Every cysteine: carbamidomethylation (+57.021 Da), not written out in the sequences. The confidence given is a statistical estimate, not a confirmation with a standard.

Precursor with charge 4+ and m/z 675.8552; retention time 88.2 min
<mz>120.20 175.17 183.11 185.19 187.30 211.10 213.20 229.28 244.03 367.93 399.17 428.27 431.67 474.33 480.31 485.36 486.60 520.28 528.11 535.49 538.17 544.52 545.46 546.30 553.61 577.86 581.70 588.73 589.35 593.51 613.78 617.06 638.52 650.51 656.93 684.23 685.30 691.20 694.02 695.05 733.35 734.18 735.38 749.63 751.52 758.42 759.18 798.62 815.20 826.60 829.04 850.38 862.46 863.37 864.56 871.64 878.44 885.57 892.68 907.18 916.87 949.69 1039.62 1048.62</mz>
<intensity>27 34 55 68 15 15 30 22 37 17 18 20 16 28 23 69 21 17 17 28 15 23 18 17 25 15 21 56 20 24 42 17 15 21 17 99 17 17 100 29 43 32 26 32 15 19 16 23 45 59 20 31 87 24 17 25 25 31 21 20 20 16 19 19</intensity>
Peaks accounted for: 175.17: y1 +R | 474.33: y4 +SIV | 589.35: y5 +D | 892.68: y8 +GFV | 1039.62: y9 +F | 520.28: y9(2+) | 694.02: y12(2+) +PIH | 758.42: y13(2+) +E | 815.20: y14(2+) +L | 871.64: y15(2+) +I | 581.70: y15(3+) | 613.78: y16(3+) +P | 862.46: b8 | 431.67: b8(2+) | 480.31: b9(2+) +P | 593.51: b11(2+) +IL | 120.20: imm F | 863.37: b8 isotope
Best hit: AGRPYMADPILEPIHFGFVDSIVR
Conf.: very strong
Error: +0.9 ppm; Backbone bonds with an ion: 10 of 23; Measured neutral mass: 2699.392 Da; Residues whose order the peaks leave open: A1-D8, P13-H15, G17-V19, S21-V23

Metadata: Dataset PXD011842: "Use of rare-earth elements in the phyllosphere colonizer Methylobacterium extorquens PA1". Sample organism: Methylorubrum extorquens PA1. The protein sample was treated with trypsin for digestion. Spectra from Orbitrap Fusion, fragmentation method HCD. Fragment m/z values are accurate only to about 0.5.